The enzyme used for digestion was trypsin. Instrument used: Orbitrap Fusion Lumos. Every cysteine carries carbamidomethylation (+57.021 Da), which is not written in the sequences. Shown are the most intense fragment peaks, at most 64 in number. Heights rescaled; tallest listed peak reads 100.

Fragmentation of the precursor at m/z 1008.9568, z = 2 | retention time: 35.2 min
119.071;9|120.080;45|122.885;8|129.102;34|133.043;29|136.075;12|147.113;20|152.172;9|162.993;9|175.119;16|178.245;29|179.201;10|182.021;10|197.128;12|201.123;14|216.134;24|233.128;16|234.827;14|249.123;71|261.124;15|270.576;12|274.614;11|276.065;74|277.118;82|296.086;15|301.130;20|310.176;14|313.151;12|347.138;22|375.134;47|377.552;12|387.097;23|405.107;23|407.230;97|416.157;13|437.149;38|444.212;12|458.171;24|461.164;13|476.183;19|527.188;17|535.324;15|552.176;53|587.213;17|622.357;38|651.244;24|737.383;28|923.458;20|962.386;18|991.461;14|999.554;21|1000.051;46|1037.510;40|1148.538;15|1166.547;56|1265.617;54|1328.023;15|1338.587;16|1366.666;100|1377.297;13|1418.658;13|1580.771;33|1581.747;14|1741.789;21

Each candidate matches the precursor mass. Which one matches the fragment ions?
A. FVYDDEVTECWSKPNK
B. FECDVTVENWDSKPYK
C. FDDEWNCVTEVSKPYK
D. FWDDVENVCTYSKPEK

It's B: FECDVTVENWDSKPYK. Per candidate, the matched b and y ions number 1 for A, 16 for B, 5 for C and 1 for D.

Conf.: secure
Peak assignments: F immonium = 120.08; y1-H2O = 129.10; C(cam) immonium = 133.04; Y immonium = 136.08; y1 = 147.11; int(VT) = 201.12; int(SK) = 216.13; int(PY-CO) = 233.13; a2 = 249.12; int(PY) = 261.12; int(CD) = 276.07; b2 = 277.12; int(NW) = 301.13; y2 = 310.18; int(CDV) = 375.13; int(ECD-H2O) = 387.10; int(ECD) = 405.11; y3 = 407.23; int(NWD) = 416.16; b3 = 437.15; int(TVEN) = 444.21; int(CDVT) = 476.18; y4 = 535.32; b4 = 552.18; y5 = 622.36; b5 = 651.24; y6 = 737.38; y7 = 923.46; b8-H2O = 962.39; y8 = 1037.51; y9-H2O = 1148.54; y9 = 1166.55; y10 = 1265.62; y11 = 1366.67; y13 = 1580.77